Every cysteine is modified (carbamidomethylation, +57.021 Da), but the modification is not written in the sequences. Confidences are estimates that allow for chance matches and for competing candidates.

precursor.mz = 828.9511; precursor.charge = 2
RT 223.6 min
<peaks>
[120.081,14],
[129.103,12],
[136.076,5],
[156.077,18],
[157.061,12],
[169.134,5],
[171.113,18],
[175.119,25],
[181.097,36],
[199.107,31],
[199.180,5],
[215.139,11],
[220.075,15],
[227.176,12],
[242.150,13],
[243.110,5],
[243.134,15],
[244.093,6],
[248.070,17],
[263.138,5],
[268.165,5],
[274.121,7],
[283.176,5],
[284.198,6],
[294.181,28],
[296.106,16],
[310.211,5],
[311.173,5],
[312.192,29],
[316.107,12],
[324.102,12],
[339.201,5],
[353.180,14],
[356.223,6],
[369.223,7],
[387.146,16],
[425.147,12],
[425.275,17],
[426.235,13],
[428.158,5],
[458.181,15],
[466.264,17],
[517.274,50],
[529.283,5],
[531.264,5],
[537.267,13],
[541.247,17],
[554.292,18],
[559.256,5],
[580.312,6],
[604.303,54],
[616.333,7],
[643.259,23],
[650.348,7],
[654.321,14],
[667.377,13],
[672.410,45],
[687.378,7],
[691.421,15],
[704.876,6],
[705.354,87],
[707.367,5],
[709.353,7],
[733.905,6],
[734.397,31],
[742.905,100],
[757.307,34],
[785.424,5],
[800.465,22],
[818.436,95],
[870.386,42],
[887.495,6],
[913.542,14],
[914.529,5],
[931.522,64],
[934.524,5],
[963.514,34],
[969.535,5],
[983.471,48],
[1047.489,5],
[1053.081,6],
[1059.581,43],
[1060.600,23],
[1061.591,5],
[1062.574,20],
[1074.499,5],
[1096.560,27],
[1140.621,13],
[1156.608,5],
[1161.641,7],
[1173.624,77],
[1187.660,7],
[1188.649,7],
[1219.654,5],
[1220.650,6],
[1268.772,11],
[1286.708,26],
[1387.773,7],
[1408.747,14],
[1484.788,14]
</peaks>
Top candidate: ATPTLNQLLTSPSSAR (confident, 99%)
Modifications: none | Monoisotopic mass: 1655.8842 Da | Precursor mass error: +2.0 ppm | Matched intensity: 54% | Backbone bonds with an ion: 10 of 15 | Protein match: AT-rich interactive domain-containing protein 1A (ARID1A, O14497) | Organism: Homo sapiens | Measured neutral mass: 1655.888 Da
Peak identities:
- 742.905: y14 2+
- 818.436: y8
- 705.354: y7
- 1173.624: y11
- 931.522: y9
- 604.303: y6
- 517.274: y5
- 1059.581: y10
- 181.097: TP-H2O internal
- 199.107: TP internal
- 734.397: y14-NH3 2+
- 312.192: PTL internal
- 294.181: PTL-H2O internal
- 1286.708: y12
- 175.119: y1
- 554.292: PTLNQ internal
- 171.113: TP-CO internal
- 466.264: y9 2+
- 353.180: b4-H2O
- 426.235: PTLN internal
- 667.377: PTLNQL internal
- 1140.621: b11
- 242.150: a3
- 227.176: LL internal
- 215.139: TL internal
- 709.353: b7-NH3
- 1220.650: b12-NH3
- 733.905: y14-H2O 2+
- 580.312: b6-H2O
- 243.110: NQ internal
- 1156.608: y11-NH3
- 199.180: LL-CO internal

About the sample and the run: The sample was obtained from Homo sapiens. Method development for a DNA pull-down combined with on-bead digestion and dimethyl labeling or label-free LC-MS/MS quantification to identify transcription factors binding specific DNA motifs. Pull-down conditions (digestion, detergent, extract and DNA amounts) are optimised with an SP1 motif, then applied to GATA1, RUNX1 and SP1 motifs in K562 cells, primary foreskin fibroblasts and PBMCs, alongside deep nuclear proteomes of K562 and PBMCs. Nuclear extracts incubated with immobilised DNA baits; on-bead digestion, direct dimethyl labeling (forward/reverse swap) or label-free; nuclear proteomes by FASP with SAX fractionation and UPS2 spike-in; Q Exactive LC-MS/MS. Sample conditions: material: peripheral blood mononuclear cell nuclear extract; treatment: none (nuclear proteome); extract: nuclear extract, FASP digest; method: label-free, SAX fractionation; fraction: SAX pH 11. Peptides were fragmented with HCD.